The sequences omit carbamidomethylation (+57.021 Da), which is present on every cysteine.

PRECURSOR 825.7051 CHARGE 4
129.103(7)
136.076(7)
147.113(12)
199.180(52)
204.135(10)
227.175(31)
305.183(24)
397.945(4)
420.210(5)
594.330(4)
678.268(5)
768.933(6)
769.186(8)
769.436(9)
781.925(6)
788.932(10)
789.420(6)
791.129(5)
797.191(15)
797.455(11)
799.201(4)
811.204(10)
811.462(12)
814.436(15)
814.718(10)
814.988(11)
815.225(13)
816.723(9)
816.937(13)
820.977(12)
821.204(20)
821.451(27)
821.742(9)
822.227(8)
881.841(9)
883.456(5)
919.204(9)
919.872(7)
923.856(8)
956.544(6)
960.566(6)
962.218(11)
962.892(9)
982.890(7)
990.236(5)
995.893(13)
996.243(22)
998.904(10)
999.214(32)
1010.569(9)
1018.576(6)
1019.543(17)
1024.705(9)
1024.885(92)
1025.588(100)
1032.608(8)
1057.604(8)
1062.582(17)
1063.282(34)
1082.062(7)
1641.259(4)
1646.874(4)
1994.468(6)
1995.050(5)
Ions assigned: y1 +K 147.113; y2 +G 204.135; y3 +T 305.183; y4 +D 420.210; y28^3 1024.885; y29^3 +L 1062.582; y29^4 797.191; b2 +LL 227.175; y1-H2O 129.103; a2 199.180; prec-NH3^4 821.204; prec-NH3^4 iso1 821.451
Hits: {"LLSTELQAELSRTGRSREVLELGQVLDTGK picked at isotope +1": 0.60}

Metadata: The sample is from Homo sapiens. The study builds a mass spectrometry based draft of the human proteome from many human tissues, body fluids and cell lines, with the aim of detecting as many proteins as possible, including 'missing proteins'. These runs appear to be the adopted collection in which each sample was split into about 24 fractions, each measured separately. The protease used was trypsin. Fragmentation by HCD.